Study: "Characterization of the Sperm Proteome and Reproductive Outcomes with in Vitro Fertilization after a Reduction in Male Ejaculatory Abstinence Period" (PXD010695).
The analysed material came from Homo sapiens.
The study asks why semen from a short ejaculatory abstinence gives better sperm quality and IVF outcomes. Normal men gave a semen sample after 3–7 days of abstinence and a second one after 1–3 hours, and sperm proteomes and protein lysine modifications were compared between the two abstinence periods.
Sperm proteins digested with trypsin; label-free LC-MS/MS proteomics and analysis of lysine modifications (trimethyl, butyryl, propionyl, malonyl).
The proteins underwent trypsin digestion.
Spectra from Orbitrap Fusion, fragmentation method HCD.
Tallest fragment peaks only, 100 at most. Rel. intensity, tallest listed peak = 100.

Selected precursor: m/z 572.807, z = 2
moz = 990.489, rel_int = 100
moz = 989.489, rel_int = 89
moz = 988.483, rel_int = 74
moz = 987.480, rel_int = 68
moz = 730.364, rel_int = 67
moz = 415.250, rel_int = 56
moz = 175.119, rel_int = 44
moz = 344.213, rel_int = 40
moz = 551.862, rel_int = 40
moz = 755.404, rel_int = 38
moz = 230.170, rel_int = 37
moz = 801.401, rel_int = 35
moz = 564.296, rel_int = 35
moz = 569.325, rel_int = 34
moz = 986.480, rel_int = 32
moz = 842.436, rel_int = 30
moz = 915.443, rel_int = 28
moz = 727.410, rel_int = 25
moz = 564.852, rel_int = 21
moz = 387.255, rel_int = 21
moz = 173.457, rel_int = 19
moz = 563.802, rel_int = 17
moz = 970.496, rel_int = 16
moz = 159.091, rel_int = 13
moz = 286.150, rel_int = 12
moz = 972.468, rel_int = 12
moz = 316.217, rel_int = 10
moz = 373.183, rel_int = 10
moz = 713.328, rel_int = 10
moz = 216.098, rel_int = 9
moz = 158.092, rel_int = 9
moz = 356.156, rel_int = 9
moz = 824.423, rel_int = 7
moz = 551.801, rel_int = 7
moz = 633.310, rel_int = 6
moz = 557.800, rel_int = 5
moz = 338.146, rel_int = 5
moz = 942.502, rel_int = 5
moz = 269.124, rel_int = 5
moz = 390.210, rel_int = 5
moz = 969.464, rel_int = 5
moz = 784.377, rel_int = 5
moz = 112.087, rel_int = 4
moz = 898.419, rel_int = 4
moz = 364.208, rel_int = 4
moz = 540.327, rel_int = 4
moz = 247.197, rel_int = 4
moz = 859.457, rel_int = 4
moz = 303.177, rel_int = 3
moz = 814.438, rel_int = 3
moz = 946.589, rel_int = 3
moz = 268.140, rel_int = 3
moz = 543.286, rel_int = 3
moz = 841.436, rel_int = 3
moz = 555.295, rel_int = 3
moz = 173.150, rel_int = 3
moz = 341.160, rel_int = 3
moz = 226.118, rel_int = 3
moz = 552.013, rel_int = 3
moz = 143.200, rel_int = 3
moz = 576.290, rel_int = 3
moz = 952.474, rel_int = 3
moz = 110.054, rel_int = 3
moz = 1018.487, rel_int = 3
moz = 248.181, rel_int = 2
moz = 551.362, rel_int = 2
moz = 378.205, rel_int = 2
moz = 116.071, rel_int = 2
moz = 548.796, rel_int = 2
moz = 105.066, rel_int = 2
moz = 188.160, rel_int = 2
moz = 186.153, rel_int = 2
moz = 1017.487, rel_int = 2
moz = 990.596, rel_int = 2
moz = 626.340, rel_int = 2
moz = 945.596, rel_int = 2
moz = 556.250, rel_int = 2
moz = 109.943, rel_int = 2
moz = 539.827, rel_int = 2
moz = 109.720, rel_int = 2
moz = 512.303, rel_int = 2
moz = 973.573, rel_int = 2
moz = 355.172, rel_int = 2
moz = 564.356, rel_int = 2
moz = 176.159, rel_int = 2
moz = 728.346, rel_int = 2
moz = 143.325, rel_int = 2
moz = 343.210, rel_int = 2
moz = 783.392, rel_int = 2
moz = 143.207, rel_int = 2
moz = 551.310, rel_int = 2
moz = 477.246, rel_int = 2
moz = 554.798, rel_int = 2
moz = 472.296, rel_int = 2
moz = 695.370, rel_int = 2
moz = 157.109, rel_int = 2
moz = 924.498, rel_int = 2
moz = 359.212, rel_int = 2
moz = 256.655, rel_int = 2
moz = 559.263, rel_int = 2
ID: [TMT6plex]-NAPGWSQR - very high
Modified residues: a TMT 6/10/11-plex tag on the N-terminus | Chemical formula: C47[13C]4H78N15[15N]O14 | Calculated monoisotopic mass: 1143.5988 Da | Backbone bonds with an ion: 7 of 7 | Organism: Homo sapiens | Measured neutral mass: 1143.599 Da
What each peak is:
y6: 730.364
b2: 415.250
y1: 175.119
b1: 344.213
b5: 755.404
tag ion: 230.170
y7: 801.401
prec-NH3^2+: 564.296
b4: 569.325
b6: 842.436
a5: 727.410
a2: 387.255
prec-H2O^2+: 563.802
b7: 970.496
Imm-W: 159.091
y2-NH3: 286.150
a1: 316.217
y3-NH3: 373.183
internal SQ: 216.098
y1-NH3: 158.092
b6-H2O: 824.423
y5: 633.310
a7: 942.502
y3: 390.210
y7-NH3: 784.377
Imm-R-NH3: 112.087
y2: 303.177
a6: 814.438
internal PGW: 341.160
internal APG: 226.118
y4: 576.290
internal PGWSQ: 556.250
b3: 512.303
y7-H2O: 783.392
b4-H2O: 551.310
y1-H2O: 157.109
y4-NH3: 559.263